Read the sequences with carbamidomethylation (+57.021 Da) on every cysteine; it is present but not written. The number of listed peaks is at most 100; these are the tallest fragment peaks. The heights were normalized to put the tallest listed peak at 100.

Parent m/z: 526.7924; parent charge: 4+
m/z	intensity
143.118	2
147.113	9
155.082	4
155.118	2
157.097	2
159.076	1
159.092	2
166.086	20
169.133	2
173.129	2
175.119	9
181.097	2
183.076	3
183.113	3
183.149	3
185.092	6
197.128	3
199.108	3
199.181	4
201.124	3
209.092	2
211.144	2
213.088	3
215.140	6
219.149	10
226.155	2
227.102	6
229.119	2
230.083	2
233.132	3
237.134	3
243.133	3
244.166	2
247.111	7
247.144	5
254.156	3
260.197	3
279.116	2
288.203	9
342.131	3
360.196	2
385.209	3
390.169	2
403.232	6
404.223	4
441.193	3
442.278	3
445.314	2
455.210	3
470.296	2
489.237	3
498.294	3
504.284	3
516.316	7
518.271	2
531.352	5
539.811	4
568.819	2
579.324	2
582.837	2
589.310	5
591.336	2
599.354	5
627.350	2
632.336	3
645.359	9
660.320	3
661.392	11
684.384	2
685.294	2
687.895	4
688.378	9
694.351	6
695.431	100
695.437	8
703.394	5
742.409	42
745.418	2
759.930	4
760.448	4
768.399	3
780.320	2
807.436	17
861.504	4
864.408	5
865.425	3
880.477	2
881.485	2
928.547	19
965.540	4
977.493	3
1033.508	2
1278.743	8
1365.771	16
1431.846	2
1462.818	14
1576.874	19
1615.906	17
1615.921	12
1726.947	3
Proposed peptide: VM(+15.99)IEPSGPIHVPKGN(+0.98)GTILK
Certainty: 0.85
Alternative assignments: something else (confidence 0.15)
Mods: oxidation on M2 and deamidation on N15 | Monoisotopic mass: 2103.1398 Da | Precursor mass error: +0.3 ppm | Intensity explained: 13% | Bonds covered: 11 of 19 | Protein: Nephronectin (NPNT, Q6UXI9) | Taxon: Homo sapiens | Precursor neutral mass: 2103.140 Da
Assignments: 928.547 y9, 1615.921 y16, 147.113 y1, 247.111 b2, 703.394 y7, 531.352 y5, 759.930 y15++, 183.113 b2-CH4SO, 260.197 y2, 1726.947 y17-H2O, 489.237 b4, 360.196 b3, 1431.846 y14, 582.837 y11++

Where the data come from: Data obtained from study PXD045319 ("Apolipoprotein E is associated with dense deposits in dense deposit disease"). The sample originates from Homo sapiens. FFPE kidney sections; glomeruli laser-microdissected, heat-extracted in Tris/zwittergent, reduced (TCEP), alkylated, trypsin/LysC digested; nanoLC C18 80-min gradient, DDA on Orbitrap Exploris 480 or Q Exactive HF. The enzyme used for digestion was trypsin.